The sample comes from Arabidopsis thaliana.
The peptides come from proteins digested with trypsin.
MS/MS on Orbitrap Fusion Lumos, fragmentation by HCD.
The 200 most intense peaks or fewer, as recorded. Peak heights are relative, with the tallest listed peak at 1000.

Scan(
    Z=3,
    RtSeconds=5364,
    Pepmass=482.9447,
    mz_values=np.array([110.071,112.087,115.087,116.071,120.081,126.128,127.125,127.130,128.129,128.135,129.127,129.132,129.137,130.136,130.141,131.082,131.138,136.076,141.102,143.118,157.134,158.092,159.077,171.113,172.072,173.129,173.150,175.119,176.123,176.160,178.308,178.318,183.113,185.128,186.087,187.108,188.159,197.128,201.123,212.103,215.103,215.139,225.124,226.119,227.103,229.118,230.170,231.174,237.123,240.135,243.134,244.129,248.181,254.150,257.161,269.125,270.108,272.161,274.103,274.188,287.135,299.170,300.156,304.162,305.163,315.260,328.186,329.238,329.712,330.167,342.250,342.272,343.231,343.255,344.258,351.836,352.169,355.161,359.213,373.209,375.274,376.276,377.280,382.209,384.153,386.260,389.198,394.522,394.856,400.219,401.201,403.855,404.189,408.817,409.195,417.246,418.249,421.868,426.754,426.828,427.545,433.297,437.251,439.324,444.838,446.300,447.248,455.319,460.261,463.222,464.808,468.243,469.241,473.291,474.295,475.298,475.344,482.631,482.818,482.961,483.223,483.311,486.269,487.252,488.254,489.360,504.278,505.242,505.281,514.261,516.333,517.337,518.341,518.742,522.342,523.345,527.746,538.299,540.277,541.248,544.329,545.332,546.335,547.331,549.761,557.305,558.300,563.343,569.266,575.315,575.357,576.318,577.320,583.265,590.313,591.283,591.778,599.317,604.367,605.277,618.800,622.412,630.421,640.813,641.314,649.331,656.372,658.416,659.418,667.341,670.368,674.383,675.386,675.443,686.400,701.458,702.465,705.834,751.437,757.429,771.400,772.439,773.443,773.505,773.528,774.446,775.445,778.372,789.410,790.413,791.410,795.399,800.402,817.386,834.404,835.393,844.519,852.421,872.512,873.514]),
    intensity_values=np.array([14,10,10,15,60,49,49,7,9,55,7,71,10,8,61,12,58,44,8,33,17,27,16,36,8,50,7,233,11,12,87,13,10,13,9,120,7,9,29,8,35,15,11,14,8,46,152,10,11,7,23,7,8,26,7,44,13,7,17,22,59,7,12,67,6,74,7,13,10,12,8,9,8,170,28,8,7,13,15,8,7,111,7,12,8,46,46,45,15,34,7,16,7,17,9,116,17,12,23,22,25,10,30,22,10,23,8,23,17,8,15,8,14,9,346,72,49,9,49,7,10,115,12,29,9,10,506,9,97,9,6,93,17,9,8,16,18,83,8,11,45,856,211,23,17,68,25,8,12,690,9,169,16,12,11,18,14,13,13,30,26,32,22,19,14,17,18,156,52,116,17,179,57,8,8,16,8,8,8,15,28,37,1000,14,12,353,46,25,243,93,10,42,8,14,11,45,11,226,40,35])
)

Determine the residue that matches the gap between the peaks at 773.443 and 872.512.
The residue matching the gap of 99.069 is valine (V), residue mass 99.068.

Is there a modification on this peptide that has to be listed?
Yes, a TMT 6/10/11-plex tag on the N-terminus.

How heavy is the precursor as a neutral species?
Computed: 1445.812 Da. Method: (m/z − 1.00728) × 3.

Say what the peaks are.
112.087 = immonium R-NH3 | 126.128 = reporter | 127.125 = reporter | 127.130 = reporter | 128.129 = reporter | 128.135 = reporter | 129.127 = reporter | 129.132 = reporter | 129.137 = reporter | 130.136 = reporter | 130.141 = reporter | 131.082 = int. AS-CO | 131.138 = reporter | 143.118 = int. VA-CO | 157.134 = int. AI-CO | 158.092 = y1-NH3 | 159.077 = int. AS | 171.113 = int. VA | 173.129 = int. SL-CO | 175.119 = y1 | 176.123 = y1 M+1 | 183.113 = int. SL-H2O | 185.128 = int. AI | 187.108 = int. DV-CO | 201.123 = int. SL | 215.103 = int. DV | 215.139 = int. LE-CO | 225.124 = int. LE-H2O | 229.118 = int. ID | 230.170 = tag ion | 231.174 = tag ion M+1 | 243.134 = int. LE | 244.129 = y4-NH3²⁺ | 254.150 = int. ASL-H2O | 272.161 = int. ASL | 287.135 = y2-NH3 | 300.156 = int. AID | 304.162 = y2 | 305.163 = y2 M+1 | 315.260 = a1 | 328.186 = int. IDV | 330.167 = int. SLE | 343.255 = b1 | 344.258 = b1 M+1 | 400.219 = y3-NH3 | 401.201 = int. ASLE | 417.246 = y3 | 418.249 = y3 M+1 | 446.300 = a2 | 474.295 = b2 | 475.298 = b2 M+1 | 486.269 = y4-H2O | 487.252 = y4-NH3 | 488.254 = y4-NH3 M+1 | 504.278 = y4 | 505.281 = y4 M+1 | 517.337 = a3 | 518.341 = a3 M+1 | 545.332 = b3 | 546.335 = b3 M+1 | 557.305 = y5-H2O | 575.315 = y5 | 576.318 = y5 M+1 | 577.320 = y5 M+2 | 630.421 = a4 | 656.372 = y6-H2O | 658.416 = b4 | 659.418 = b4 M+1 | 674.383 = y6 | 675.386 = y6 M+1 | 771.400 = y7-H2O | 773.443 = b5 | 774.446 = b5 M+1 | 775.445 = b5 M+2 | 789.410 = y7 | 790.413 = y7 M+1 | 791.410 = y7 M+2 | 844.519 = a6 | 872.512 = b6 | 873.514 = b6 M+1

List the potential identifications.
[+229.1629]-IMAIDVASLER
Confidence: very strong, 99%

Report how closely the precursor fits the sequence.
Error +0.5 ppm vs. calculated m/z 482.9444.

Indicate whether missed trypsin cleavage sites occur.
It has none.